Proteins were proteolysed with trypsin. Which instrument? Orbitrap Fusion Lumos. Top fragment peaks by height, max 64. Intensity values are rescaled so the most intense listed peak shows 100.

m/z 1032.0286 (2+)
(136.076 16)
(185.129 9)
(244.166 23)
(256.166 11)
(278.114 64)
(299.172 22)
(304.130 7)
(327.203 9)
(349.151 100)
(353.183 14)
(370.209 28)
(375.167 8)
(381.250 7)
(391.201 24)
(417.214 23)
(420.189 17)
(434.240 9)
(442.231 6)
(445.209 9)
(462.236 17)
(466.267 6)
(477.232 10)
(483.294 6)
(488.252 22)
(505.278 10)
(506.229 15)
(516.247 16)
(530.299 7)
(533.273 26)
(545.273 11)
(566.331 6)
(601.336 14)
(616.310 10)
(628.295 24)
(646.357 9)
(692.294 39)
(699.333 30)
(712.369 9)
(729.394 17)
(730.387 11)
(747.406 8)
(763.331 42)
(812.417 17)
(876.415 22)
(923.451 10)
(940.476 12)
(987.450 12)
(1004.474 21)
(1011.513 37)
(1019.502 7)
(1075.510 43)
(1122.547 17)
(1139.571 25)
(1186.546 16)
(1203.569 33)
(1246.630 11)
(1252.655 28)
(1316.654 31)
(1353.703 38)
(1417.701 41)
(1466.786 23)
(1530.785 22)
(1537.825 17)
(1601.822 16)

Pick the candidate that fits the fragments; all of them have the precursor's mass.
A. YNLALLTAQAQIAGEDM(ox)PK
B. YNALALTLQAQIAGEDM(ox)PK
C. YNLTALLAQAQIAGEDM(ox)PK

B fits best.

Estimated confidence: 99%
Explained peaks:
244.166 y2
391.201 y3
506.229 y4
692.294 y6
763.331 y7
876.415 y8
1004.474 y9
1075.510 y10
1203.569 y11
1316.654 y12
1417.701 y13
1530.785 y14
1601.822 y15
278.114 b2
349.151 b3
462.236 b4
533.273 b5
646.357 b6
747.406 b7
327.203 y3-CH4SO
442.231 y4-CH4SO
628.295 y6-CH4SO
699.333 y7-CH4SO
812.417 y8-CH4SO
940.476 y9-CH4SO
987.450 y9-NH3
1011.513 y10-CH4SO
1139.571 y11-CH4SO
1186.546 y11-NH3
1252.655 y12-CH4SO
1353.703 y13-CH4SO
1466.786 y14-CH4SO
1537.825 y15-CH4SO
445.209 b4-NH3
516.247 b5-NH3
729.394 b7-H2O
434.240 a4
505.278 a5
185.129 int(AL)
256.166 int(ALA)
299.172 int(NAL)
370.209 int(NALA)
136.076 imm(Y)